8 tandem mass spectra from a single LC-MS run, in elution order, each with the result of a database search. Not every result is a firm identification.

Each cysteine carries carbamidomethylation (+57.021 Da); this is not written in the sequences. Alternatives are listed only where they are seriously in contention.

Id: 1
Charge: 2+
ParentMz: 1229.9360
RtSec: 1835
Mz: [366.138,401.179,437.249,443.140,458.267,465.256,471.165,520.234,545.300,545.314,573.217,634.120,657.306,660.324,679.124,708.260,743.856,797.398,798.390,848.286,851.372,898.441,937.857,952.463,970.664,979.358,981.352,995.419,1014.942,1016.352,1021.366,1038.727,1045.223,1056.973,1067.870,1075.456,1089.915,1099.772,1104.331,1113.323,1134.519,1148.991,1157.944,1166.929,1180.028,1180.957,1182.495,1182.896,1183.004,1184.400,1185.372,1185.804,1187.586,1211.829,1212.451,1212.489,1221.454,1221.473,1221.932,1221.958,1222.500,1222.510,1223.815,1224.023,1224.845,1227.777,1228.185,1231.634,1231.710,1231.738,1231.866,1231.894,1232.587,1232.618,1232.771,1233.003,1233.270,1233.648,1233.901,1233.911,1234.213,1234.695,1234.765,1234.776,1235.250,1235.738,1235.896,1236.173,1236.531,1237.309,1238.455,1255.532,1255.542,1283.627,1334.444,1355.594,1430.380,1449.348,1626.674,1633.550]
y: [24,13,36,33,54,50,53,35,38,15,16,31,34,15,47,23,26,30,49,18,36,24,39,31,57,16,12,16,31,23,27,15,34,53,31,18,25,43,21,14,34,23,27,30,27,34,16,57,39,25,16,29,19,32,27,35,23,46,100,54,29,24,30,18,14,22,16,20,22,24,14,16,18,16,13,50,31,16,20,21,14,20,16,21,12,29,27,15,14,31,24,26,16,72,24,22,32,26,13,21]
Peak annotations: {"y4": 458.267, "b3": 471.165, "y5": 545.300, "precursor-H3PO4 2+": 1180.957, "y8": 898.441, "y6": 660.324, "y10-H2O": 1236.531}
Best hit: FYCDYCDT[+79.9663]Y[+79.9663]LTHDSPSVR, probability 25% / FYCDY[+79.9663]CDTY[+79.9663]LTHDSPSVR, probability 25% / FYCDY[+79.9663]CDT[+79.9663]YLTHDSPSVR, probability 10% / FYCDY[+79.9663]CDTYLT[+79.9663]HDSPSVR, probability 10%
Same sequence; the site is what is uncertain.
Precursor neutral mass: 2457.857 Da

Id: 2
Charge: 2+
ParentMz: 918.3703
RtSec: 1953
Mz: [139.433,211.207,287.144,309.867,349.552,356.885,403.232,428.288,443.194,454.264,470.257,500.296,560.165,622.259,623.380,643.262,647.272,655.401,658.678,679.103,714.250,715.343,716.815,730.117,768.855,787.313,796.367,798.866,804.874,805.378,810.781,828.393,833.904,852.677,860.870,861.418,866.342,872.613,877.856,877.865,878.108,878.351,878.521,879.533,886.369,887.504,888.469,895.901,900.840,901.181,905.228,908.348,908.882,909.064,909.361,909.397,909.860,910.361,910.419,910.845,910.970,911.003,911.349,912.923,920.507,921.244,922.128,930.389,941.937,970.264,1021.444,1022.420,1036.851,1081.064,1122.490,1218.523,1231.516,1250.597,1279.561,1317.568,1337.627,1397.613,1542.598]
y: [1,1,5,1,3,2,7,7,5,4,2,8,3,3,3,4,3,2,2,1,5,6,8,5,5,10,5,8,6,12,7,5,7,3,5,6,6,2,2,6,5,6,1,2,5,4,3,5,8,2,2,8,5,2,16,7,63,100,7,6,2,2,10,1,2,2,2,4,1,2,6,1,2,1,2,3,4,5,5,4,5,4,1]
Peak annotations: {"b8-H2O": 910.361, "precursor-NH3 2+": 909.860, "precursor-H2O 2+": 909.361, "b8-NH3": 911.349, "y6": 908.348, "y3": 403.232, "y7": 1021.444, "b6": 714.250, "precursor-CH4SO 2+": 886.369, "b5-NH3": 560.165, "y8": 1122.490}
Best hit: QM[+15.9949]EDGHTLFDY[+79.9663]EVR, probability 90%
Modified residues: oxidation on M2 and phosphorylation on Y11
Theoretical neutral mass: 1834.7233 Da
Precursor error: +1.5 ppm
Matched intensity: 44%
Precursor neutral mass: 1834.726 Da

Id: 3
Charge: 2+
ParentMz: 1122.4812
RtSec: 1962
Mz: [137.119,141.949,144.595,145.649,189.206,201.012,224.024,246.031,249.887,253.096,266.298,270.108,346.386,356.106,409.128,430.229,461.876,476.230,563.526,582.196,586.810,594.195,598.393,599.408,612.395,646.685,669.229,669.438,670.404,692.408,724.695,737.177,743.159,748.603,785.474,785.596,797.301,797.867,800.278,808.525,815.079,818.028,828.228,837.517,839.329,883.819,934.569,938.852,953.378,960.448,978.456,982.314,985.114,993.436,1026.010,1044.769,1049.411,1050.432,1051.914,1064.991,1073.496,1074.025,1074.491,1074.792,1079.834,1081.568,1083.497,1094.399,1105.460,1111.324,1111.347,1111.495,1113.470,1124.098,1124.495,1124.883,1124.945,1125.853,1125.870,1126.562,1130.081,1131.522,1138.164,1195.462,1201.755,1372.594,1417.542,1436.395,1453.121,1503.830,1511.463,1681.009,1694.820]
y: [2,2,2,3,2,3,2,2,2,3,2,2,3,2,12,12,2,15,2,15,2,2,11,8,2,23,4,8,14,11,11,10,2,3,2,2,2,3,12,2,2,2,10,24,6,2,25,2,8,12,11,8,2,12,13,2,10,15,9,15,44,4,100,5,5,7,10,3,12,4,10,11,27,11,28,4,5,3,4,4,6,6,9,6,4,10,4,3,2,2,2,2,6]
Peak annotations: {"precursor-H3PO4 2+": 1073.496, "precursor-H2O 2+": 1113.470, "y9": 934.569, "y8": 837.517, "b10-H2O 2+": 646.685, "b4": 582.196, "y5": 598.393, "b9-H3PO4": 1111.347, "b18 2+": 1049.411, "b8-H3PO4": 982.314, "y6": 669.438, "b5": 669.229}
Best hit: RES[+79.9663]ESES[+79.9663]DETPPAAPQLIK, probability 55% / RESES[+79.9663]ES[+79.9663]DETPPAAPQLIK, probability 25% / RES[+79.9663]ESESDET[+79.9663]PPAAPQLIK, probability 10% / RES[+79.9663]ES[+79.9663]ESDETPPAAPQLIK, probability 5%
Same sequence; the site is what is uncertain.
Precursor neutral mass: 2242.948 Da

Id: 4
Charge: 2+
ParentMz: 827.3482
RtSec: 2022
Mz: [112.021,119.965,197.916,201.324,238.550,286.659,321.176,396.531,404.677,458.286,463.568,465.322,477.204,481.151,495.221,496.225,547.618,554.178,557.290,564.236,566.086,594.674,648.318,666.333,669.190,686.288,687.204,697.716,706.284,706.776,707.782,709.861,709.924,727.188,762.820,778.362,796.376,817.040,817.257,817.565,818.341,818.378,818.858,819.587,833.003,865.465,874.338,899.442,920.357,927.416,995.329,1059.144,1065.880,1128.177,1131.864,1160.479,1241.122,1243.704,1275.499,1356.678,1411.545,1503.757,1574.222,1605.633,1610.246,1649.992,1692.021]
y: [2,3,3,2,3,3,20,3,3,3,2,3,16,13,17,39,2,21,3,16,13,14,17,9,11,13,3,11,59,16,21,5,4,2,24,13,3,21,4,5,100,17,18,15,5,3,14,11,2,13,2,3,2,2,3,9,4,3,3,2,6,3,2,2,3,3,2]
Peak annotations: {"precursor-H2O 2+": 818.341, "y11 2+": 706.284, "y12 2+": 762.820, "y3": 321.176, "b4": 495.221, "b4-H2O": 477.204, "y6": 874.338, "precursor-H3PO4 2+": 778.362, "b8": 927.416, "internal DFYY[+79.9663]": 669.190, "y11": 1411.545}
Best hit: EIHDGLDFYY[+79.9663]SSK, probability 60% / EIHDGLDFY[+79.9663]YSSK, probability 35%
Same sequence; the site is what is uncertain.
Precursor neutral mass: 1652.682 Da

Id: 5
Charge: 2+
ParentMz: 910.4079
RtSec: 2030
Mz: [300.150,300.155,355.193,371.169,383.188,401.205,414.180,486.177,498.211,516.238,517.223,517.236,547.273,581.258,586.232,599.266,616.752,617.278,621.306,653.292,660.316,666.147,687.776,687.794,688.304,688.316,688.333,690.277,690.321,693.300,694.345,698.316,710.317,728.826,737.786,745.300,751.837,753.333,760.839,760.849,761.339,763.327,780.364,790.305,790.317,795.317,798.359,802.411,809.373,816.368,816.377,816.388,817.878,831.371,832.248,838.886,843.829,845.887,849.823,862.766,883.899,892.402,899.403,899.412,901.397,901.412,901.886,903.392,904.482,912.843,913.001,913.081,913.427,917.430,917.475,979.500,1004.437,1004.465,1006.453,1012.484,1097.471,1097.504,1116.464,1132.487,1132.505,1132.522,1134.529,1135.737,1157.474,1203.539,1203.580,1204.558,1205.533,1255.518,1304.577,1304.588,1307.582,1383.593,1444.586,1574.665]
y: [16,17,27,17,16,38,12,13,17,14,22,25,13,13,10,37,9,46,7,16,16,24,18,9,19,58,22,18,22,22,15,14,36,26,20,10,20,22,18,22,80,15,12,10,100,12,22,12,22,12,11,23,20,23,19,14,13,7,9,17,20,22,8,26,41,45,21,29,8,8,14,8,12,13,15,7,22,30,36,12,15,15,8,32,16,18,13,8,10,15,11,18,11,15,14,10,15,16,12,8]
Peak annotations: {"y6": 790.317, "b7": 688.316, "b6": 617.278, "precursor-H2O 2+": 901.397, "b4": 401.205, "b6-H2O": 599.266, "y12 2+": 710.317, "y7": 903.392, "b9-H2O": 899.412, "y8": 1004.437, "b8-H2O": 798.359, "precursor-NH3 2+": 901.886, "y13-H2O 2+": 751.837, "y13 2+": 760.839, "b5-H2O": 498.211, "b3": 300.155, "y9": 1132.505, "b4-H2O": 383.188, "a7": 660.316, "y10": 1203.539, "b11-H2O": 1255.518, "b5": 516.238, "y5": 547.273, "b9": 917.430, "b10-H2O": 1012.484, "b8": 816.377, "internal QTIY[+79.9663]": 586.232, "y11": 1304.588, "b14": 1574.665, "y15 2+": 845.887}
Best hit: EGITDTAQTIY[+79.9663]ETAAR, probability 95% / EGITDTAQTIYET[+79.9663]AAR, probability 5%
Same sequence; the site is what is uncertain.
Modified residues: phosphorylation on Y11
Theoretical neutral mass: 1818.8037 Da
Precursor error: -1.3 ppm
Matched intensity: 37%
Precursor neutral mass: 1818.801 Da

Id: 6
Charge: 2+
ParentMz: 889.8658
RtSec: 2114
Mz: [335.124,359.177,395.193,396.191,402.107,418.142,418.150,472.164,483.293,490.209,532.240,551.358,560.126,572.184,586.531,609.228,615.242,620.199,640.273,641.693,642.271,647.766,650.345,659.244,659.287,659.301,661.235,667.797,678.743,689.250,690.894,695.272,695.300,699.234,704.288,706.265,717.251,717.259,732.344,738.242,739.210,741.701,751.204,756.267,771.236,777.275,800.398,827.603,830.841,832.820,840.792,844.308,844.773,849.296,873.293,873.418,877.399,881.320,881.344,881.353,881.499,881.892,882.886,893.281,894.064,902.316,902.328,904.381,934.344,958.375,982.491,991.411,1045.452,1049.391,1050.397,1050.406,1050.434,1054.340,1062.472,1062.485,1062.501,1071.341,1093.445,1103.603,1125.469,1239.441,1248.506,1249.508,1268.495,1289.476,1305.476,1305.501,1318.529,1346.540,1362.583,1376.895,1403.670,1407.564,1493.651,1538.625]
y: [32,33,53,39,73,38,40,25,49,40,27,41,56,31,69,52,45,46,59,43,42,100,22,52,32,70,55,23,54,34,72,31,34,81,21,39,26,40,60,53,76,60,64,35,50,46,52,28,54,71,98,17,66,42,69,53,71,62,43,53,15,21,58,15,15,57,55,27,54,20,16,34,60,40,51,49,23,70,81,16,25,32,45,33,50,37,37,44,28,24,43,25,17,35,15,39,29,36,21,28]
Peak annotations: {"b6-H2O": 699.234, "y8": 1062.472, "y6": 877.399, "y8-NH3": 1045.452, "b8": 902.328, "precursor-NH3 2+": 881.353, "b9 isotope": 1050.397, "b11 isotope": 1249.508, "y4-NH3": 642.271, "y2": 418.150, "b9": 1049.391, "b11": 1248.506, "b7-H2O": 756.267, "a6": 689.250, "y4": 659.287, "y10-NH3 2+": 695.272, "b6": 717.251, "y9": 1305.501}
Best hit: SGDITY[+79.9663]GQFAQLY[+79.9663]R, probability 99%
Modified residues: phosphorylation on Y6 and phosphorylation on Y13
Theoretical neutral mass: 1777.7114 Da
Precursor error: +3.2 ppm
Matched intensity: 19%
Precursor neutral mass: 1777.717 Da

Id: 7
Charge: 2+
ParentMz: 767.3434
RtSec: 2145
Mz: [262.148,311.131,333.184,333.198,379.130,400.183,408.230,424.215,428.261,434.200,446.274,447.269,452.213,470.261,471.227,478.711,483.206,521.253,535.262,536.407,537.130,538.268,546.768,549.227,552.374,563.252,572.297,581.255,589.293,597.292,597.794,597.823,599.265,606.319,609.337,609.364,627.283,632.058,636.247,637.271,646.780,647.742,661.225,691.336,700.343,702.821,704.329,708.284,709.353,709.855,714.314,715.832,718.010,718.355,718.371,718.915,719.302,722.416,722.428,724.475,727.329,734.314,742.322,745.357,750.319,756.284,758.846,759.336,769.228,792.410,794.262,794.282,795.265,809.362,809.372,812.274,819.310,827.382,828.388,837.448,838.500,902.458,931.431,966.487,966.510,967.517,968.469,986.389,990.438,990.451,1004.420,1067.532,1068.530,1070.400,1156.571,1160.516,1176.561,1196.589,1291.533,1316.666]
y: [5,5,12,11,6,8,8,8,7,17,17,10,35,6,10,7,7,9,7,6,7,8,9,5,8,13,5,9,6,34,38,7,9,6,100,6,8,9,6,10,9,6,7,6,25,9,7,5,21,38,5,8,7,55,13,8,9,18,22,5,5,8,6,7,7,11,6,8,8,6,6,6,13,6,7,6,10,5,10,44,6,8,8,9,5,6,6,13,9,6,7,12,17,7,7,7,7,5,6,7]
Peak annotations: {"y5": 609.337, "precursor-H3PO4 2+": 718.355, "y7": 837.448, "y11-H3PO4 2+ isotope": 597.794, "y11-H3PO4 2+": 597.292, "y6": 722.416, "y4": 446.274, "y9": 1067.532, "y3": 333.184, "y11-H2O 2+": 637.271, "y8": 966.487, "y12 2+": 702.821, "b9-H3PO4": 990.438, "b6-H3PO4": 599.265, "b9-H2O": 1070.400, "y4-H2O": 428.261, "y11": 1291.533, "b7-H2O": 794.262, "b7": 812.274, "precursor-NH3 2+": 758.846, "b8-H3PO4": 827.382, "y2": 262.148}
Best hit: ELGS[+79.9663]TEDIYLASR, probability 95%
Modified residues: phosphorylation on S4
Theoretical neutral mass: 1532.6760 Da
Precursor error: -2.4 ppm
Matched intensity: 37%
Precursor neutral mass: 1532.672 Da

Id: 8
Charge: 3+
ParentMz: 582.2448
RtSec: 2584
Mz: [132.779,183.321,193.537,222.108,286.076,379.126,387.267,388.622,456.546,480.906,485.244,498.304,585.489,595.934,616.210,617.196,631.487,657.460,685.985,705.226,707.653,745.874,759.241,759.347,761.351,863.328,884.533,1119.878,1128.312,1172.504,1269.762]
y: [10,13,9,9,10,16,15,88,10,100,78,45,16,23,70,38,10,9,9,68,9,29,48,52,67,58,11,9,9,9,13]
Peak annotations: {"b5 2+": 388.622, "y7 2+": 485.244, "internal TY[+79.9663]RD": 616.210, "y5": 759.347, "y4-H2O": 498.304, "y3": 387.267}
Best hit: CTY[+79.9663]RDPLY[+79.9663]EIVR, probability 70% / CT[+79.9663]YRDPLY[+79.9663]EIVR, probability 20%
Same sequence; the site is what is uncertain.
Precursor neutral mass: 1743.713 Da

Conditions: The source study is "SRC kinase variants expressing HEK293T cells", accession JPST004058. Sample source (organism): Homo sapiens. Experimental condition: strain: HEK293T; material: cell lysate; extract: TiO2 phosphopeptide enrichment. The enzyme used for digestion was trypsin.